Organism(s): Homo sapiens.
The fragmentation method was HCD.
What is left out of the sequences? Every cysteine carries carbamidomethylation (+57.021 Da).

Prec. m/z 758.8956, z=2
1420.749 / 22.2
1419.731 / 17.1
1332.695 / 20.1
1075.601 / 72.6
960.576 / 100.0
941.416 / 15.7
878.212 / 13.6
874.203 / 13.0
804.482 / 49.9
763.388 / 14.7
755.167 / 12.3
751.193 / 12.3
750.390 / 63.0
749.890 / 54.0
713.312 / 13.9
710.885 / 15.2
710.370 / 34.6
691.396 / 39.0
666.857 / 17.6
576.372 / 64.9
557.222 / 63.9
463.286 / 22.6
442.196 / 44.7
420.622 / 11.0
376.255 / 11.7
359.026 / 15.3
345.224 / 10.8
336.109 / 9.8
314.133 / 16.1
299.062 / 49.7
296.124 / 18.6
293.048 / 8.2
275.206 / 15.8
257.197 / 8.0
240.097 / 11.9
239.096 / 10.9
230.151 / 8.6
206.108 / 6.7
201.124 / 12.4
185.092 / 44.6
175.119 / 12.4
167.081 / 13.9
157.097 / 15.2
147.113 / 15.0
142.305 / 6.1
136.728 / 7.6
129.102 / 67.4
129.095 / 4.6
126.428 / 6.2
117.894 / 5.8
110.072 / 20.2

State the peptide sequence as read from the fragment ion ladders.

The 2+ precursor at m/z 758.8956 corresponds to a neutral mass of 1515.777 Da.

Stepping through the y ions from the C-terminus, beginning from water plus a proton (19.018):
y1 147.113: +128.095 = K
y2 275.206: +128.093 = K
y3 376.255: +101.049 = T
y4 463.286: +87.031 = S
y5 576.372: +113.086 = L/I
y6 691.396: +115.024 = D
y7 804.482: +113.086 = L/I
y? 960.576: +156.094 = a gap, perhaps R, or G + V
y? 1075.601: +115.025 = D
y? 1332.695: +257.094 = a gap, perhaps C(+57.02) + P, or E + Q
y? 1419.731: +87.036 = S
Remaining mass between the last y ion and MH+: 97.05 = P

Series: b; read from: N-terminus; start: a proton (1.007):
b2 185.092: +184.085 = a gap, perhaps P + S
b3 314.133: +129.041 = E
b4 442.196: +128.063 = Q
b5 557.222: +115.026 = D
b? 713.312: +156.090 = a gap, perhaps R, or G + V
b? 941.416: +228.104 = a gap, perhaps D + L/I, or E + V, or M + P, or N + N

Result: PSEQD<gap 156.090>LDLSTKK, incomplete where a mass is shown. Mass does not tell L from I, so L stands for either.

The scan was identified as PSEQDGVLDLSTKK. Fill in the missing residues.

156.090 Da is GV, whose residues add up to 156.090.
Peptide mass: 1515.778 Da (calculated).

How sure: near certain, 99%
Assigned peaks: 147.113 = y1+ +K; 275.206 = y2+ +K; 376.255 = y3+ +T; 463.286 = y4+ +S; 576.372 = y5+ +L; 691.396 = y6+ +D; 804.482 = y7+ +L; 960.576 = y9+ +GV; 1075.601 = y10+ +D; 1332.695 = y12+ +EQ; 666.857 = y12++; 1419.731 = y13+ +S; 710.370 = y13++; 185.092 = b2+ +PS; 314.133 = b3+ +E; 442.196 = b4+ +Q; 557.222 = b5+ +D; 713.312 = b7+ +GV; 941.416 = b9+ +LD; 129.102 = y1-H2O+; 257.197 = y2-H2O+; 167.081 = b2-H2O+; 296.124 = b3-H2O+; 157.097 = a2+; 749.890 = parent-H2O++; 750.390 = parent-NH3++; 201.124 = internal LS; 230.151 = internal TK